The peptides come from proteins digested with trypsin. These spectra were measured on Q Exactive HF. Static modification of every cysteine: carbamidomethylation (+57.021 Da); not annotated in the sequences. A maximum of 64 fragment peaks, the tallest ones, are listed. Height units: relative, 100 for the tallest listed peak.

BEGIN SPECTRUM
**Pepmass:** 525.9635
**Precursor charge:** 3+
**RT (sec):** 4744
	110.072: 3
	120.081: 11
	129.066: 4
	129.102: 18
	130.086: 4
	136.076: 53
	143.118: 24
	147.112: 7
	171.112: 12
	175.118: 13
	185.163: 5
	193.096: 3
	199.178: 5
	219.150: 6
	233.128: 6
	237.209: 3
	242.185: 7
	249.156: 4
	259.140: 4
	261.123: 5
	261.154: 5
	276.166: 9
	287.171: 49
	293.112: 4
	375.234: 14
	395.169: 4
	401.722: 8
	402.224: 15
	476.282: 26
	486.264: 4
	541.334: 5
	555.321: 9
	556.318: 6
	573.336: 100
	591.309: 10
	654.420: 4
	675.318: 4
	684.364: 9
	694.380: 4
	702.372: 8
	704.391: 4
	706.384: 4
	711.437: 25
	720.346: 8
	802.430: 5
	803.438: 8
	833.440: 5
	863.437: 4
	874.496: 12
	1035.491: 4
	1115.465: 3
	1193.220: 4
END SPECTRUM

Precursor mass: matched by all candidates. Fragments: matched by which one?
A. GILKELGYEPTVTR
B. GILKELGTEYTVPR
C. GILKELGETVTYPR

A; GILKELGYEPTVTR. Matched b and y ions stand at 12 for A, 5 for B and 5 for C.

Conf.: near certain
Ions assigned:
- y5, 573.34
- immonium Y, 136.08
- y5++, 287.17
- y4, 476.28
- b7, 711.44
- a2, 143.12
- y3, 375.23
- y1, 175.12
- b8, 874.50
- b2, 171.11
- y6-H2O, 684.36
- y2, 276.17
- y5-H2O, 555.32
- y6, 702.37
- LK internal, 242.19
- b5, 541.33
- b6, 654.42
- y12-H2O++, 694.38
- YE internal, 293.11
- y2-NH3, 259.14